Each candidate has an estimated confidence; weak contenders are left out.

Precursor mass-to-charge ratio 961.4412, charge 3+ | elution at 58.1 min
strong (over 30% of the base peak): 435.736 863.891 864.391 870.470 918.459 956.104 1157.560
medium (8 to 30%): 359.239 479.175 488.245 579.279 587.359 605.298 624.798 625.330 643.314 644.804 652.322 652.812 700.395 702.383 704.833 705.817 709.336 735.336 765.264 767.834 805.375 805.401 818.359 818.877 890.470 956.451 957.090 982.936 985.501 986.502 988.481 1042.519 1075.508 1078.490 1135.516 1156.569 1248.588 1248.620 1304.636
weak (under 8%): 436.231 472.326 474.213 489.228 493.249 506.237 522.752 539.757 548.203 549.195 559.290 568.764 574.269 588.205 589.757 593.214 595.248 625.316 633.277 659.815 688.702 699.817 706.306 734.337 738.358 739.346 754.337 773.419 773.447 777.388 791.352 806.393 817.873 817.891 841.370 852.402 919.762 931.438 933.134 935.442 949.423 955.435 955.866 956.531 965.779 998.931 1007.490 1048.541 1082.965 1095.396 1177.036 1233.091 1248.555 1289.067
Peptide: VPSSYAEALC[Carbamidomethyl]GLC[Carbamidomethyl]GNFNGDPADDLALR (prob. 99%)
Chemical formula: C122H188N34O43S2; Monoisotopic mass: 2881.3011 Da; Precursor error: +0.2 ppm; Bonds covered: 18 of 26; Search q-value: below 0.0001; Source protein: IgGFc-binding protein (FCGBP, Q9Y6R7); Location: 991-1017; Taxon: Homo sapiens; Order not fixed by the main ion series: V1-A6, C13-G14, A25-R27
Fragment ions:
m/z 359.239: y3
m/z 472.326: y4
m/z 587.359: y5
m/z 702.383: y6
m/z 773.419: y7
m/z 870.470: y8
m/z 435.736: y8++
m/z 985.501: y9
m/z 493.249: y9++
m/z 1042.519: y10
m/z 1156.569: y11
m/z 652.322: y12++
m/z 709.336: y13++
m/z 817.873: y15++
m/z 982.936: y18++
m/z 605.298: b6
m/z 734.337: b7
m/z 805.375: b8
m/z 918.459: b9
m/z 1078.490: b10
m/z 1135.516: b11
m/z 1248.588: b12
m/z 643.314: y12-H2O++
m/z 890.470: a9
m/z 955.435: p-H2O+++
m/z 479.175: internal C[Carbamidomethyl]GNF

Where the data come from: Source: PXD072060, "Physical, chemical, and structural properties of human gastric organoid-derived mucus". The study covers Homo sapiens and Sus scrofa domesticus. The study tests whether human gastric organoids grown as monolayers at the air-liquid interface produce mucus (bioengineered gastric mucus) resembling native gastric mucus. Proteomics compares bioengineered mucus with native gastric mucus samples and a porcine gastric mucus/mucin sample. Proteins were cut into peptides with trypsin. The peptides were measured on Bruker Daltonics timsTOF series.